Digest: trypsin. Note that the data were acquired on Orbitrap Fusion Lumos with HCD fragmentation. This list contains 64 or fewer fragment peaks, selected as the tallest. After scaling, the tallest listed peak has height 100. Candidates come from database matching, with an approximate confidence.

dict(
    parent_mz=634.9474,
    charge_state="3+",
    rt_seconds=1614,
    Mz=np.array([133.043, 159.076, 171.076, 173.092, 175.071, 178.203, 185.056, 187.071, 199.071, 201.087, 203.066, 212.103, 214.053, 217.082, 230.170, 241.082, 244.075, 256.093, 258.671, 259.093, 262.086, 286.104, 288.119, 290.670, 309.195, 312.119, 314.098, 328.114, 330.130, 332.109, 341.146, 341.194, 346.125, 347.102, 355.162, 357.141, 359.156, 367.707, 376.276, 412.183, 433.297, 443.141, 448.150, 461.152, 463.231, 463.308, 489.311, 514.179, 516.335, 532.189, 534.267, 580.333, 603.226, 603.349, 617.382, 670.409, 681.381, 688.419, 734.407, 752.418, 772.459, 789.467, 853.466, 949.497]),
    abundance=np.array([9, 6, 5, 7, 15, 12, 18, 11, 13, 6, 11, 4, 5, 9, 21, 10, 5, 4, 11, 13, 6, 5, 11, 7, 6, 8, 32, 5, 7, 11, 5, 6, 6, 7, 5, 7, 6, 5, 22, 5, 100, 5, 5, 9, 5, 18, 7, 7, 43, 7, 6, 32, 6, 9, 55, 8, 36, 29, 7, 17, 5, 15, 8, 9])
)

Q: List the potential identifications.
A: DSEEAATGEC(cam)TATM(ox)GK(tmt)
How sure: confident, 99%

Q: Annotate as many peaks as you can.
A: 376.276 y1+ | 433.297 y2+ | 580.333 y3+ | 290.670 y3++ | 681.381 y4+ | 341.194 y4++ | 752.418 y5+ | 853.466 y6+ | 203.066 b2+ | 332.109 b3+ | 461.152 b4+ | 532.189 b5+ | 603.226 b6+ | 516.335 y3-CH4SO+ | 258.671 y3-CH4SO++ | 617.382 y4-CH4SO+ | 309.195 y4-CH4SO++ | 688.419 y5-CH4SO+ | 734.407 y5-H2O+ | 367.707 y5-H2O++ | 789.467 y6-CH4SO+ | 949.497 y7-CH4SO+ | 185.056 b2-H2O+ | 314.098 b3-H2O+ | 443.141 b4-H2O+ | 514.179 b5-H2O+ | 175.071 a2+ | 159.076 int. TG | 173.092 int. AT | 187.071 int. GE | 199.071 int. SE-H2O | 201.087 int. EA | 217.082 int. SE | 241.082 int. EE-H2O | 244.075 int. C(cam)T-H2O | 259.093 int. EE | 262.086 int. C(cam)T | 288.119 int. TGE | 312.119 int. EEA-H2O | 328.114 int. SEE-H2O | 330.130 int. EEA | 346.125 int. SEE | 347.102 int. GEC(cam) | 359.156 int. ATGE | 448.150 int. TGEC(cam) | 133.043 imm(C(cam)) | 230.170 cleaved tag